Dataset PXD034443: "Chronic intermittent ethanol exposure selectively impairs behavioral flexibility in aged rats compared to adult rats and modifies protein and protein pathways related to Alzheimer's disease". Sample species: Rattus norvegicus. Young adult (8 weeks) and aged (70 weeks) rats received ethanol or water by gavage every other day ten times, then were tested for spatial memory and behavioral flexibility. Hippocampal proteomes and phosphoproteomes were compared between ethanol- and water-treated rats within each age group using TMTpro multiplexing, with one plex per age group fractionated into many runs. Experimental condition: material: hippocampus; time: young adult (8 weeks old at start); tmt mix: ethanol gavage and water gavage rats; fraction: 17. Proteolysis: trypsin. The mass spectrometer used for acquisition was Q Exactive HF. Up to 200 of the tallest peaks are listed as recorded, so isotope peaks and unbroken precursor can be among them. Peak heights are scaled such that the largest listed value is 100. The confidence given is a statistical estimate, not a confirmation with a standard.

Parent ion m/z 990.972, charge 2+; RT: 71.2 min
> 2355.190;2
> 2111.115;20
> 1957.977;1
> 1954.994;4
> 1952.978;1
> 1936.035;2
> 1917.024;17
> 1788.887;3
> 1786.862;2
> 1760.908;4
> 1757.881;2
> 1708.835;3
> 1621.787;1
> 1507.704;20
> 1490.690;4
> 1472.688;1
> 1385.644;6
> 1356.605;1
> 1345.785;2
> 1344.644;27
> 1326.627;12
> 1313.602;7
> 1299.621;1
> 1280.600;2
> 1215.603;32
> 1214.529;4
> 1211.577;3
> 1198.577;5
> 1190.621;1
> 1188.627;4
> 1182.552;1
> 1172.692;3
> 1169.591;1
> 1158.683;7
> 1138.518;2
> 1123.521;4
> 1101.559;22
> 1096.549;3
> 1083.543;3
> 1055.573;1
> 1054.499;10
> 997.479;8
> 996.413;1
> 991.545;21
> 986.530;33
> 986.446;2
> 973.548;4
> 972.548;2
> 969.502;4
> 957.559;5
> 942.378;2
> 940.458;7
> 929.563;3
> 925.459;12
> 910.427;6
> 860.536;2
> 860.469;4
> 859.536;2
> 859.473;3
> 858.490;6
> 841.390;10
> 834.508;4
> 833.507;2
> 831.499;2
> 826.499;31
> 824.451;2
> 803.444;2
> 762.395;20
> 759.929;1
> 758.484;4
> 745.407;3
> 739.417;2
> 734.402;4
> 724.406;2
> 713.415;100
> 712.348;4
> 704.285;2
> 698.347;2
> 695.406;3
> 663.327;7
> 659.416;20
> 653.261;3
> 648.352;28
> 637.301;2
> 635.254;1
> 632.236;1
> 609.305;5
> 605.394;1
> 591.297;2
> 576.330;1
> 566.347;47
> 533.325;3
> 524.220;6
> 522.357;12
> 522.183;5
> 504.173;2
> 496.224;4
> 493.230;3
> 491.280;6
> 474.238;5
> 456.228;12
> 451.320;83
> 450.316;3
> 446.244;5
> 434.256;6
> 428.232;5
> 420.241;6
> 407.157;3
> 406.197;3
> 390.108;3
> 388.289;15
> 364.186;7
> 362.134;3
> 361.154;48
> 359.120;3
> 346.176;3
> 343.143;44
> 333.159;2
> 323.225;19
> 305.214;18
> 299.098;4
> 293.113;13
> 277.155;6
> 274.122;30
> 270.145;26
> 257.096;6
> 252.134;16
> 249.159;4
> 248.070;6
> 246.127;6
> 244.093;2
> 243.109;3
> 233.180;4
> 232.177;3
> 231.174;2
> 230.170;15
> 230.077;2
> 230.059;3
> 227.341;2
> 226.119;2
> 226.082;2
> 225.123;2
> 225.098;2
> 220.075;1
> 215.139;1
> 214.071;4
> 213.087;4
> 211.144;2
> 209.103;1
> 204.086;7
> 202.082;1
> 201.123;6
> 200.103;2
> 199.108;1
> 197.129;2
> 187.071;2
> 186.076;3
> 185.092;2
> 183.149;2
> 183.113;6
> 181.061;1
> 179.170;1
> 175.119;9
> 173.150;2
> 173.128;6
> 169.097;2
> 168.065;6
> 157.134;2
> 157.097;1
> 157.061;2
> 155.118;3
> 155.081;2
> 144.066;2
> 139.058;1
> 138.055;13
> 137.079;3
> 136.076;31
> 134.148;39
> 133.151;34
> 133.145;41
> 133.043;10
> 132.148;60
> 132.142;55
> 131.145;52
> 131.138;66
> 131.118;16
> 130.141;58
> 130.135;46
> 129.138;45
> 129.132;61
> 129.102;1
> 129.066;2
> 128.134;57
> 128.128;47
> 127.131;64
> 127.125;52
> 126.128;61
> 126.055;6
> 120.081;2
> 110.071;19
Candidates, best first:
#1 LC[Carbamidomethyl]SLYENDC[Carbamidomethyl]IFDK[TMTpro] (high)
Calculated monoisotopic mass: 1979.9293 Da
Bond coverage: 11 of 12
Residues the ladder does not order: L1-C2
Peak labels:
451.32	y1 +K[TMTpro]
566.35	y2 +D
713.42	y3 +F
826.50	y4 +I
986.53	y5 +C[Carbamidomethyl]
1101.56	y6 +D
1215.60	y7 +N
1344.64	y8 +E
1507.70	y9 +Y
274.12	b2 +LC[Carbamidomethyl]
361.15	b3 +S
474.24	b4 +L
637.30	b5 +Y
695.41	y3-H2O
969.50	y5-NH3
1083.54	y6-H2O
1198.58	y7-NH3
1326.63	y8-H2O
1490.69	y9-NH3
343.14	b3-H2O
456.23	b4-H2O
246.13	a2
333.16	a3
446.24	a4
609.31	a5
173.13	int(SL-CO)
183.11	int(SL-H2O)
201.12	int(SL)
202.08	int(ND-CO)
220.08	int(C[Carbamidomethyl]S-CO)
226.08	int(EN-H2O)
230.06	int(C[Carbamidomethyl]S-H2O)
230.08	int(ND)
244.09	int(EN)
248.07	int(C[Carbamidomethyl]S)
249.16	int(LY-CO)
277.16	int(LY)
293.11	int(YE)
346.18	int(SLY-H2O)
359.12	int(END)
364.19	int(SLY)
390.11	int(NDC[Carbamidomethyl])
406.20	int(LYE)
407.16	int(YEN)
493.23	int(SLYE)
522.18	int(YEND)
524.22	int(C[Carbamidomethyl]SLY)
120.08	F immonium
133.04	C(cam) immonium
136.08	Y immonium
305.21	whole tag
126.13	reporter ion
127.13	reporter ion
127.13	reporter ion
128.13	reporter ion
128.13	reporter ion
129.13	reporter ion
129.14	reporter ion
130.14	reporter ion
130.14	reporter ion
131.14	reporter ion
131.15	reporter ion
132.14	reporter ion
132.15	reporter ion
133.15	reporter ion
133.15	reporter ion
134.15	reporter ion
137.08	Y immonium+i